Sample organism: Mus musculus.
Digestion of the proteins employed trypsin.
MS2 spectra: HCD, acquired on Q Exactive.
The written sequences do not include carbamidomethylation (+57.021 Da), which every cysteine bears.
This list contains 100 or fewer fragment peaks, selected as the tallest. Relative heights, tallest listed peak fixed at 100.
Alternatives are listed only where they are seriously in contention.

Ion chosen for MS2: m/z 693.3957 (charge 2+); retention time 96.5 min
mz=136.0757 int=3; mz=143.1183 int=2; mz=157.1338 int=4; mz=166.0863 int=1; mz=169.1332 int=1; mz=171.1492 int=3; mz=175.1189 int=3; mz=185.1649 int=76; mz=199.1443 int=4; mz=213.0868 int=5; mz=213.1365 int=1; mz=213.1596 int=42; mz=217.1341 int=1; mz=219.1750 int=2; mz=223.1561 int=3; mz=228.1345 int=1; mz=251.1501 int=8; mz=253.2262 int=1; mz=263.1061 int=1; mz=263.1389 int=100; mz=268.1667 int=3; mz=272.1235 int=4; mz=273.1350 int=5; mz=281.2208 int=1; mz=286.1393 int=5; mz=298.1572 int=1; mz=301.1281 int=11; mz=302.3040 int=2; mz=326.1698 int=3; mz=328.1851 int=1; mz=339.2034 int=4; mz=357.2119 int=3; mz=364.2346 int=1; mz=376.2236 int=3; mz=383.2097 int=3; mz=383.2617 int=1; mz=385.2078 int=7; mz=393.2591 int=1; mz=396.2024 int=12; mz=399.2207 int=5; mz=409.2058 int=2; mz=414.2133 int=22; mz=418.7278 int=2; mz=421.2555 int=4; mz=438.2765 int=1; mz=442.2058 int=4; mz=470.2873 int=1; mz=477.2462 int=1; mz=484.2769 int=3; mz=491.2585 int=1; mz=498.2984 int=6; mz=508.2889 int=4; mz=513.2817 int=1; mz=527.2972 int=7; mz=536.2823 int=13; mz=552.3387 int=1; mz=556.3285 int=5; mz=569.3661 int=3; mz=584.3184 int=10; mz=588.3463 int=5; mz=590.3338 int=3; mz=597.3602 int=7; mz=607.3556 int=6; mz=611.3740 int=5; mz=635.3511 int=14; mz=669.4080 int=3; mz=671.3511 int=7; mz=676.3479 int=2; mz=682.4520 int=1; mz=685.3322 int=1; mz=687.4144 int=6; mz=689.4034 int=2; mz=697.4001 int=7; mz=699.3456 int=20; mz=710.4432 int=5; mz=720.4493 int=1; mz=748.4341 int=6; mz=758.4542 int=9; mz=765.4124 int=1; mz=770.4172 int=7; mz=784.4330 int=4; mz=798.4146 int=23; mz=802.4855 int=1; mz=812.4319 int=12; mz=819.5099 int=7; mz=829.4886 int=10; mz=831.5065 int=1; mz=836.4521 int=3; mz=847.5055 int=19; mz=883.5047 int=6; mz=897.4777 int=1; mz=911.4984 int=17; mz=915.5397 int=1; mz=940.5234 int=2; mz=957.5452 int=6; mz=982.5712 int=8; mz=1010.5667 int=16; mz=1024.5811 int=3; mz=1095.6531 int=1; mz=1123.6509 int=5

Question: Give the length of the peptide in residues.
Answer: The peptide has 12 residues.

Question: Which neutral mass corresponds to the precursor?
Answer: 1384.777 Da, the result of (m/z minus 1.00728) times 2.

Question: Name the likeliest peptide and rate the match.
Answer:
1. VLVDGILHYLPF (prob. 99%)

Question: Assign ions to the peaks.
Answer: 166.0863 y1, 263.1389 y2, 376.2236 y3, 676.3479 y5, 213.1596 b2, 484.2769 b5, 597.3602 b6, 710.4432 b7, 847.5055 b8, 1010.5667 b9, 1123.6509 b10, 829.4886 b8-18, 185.1649 a2, 569.3661 a6, 682.4520 a7, 819.5099 a8, 982.5712 a9, 1095.6531 a10, 223.1561 int(LH-28), 251.1501 int(LH), 272.1235 int(VDG), 273.1350 int(HY-28), 286.1393 int(DGI), 301.1281 int(HY), 328.1851 int(LVD), 364.2346 int(ILH), 385.2078 int(LVDG), 399.2207 int(DGIL), 414.2133 int(LHY), 421.2555 int(GILH), 527.2972 int(ILHY), 136.0757 Y immonium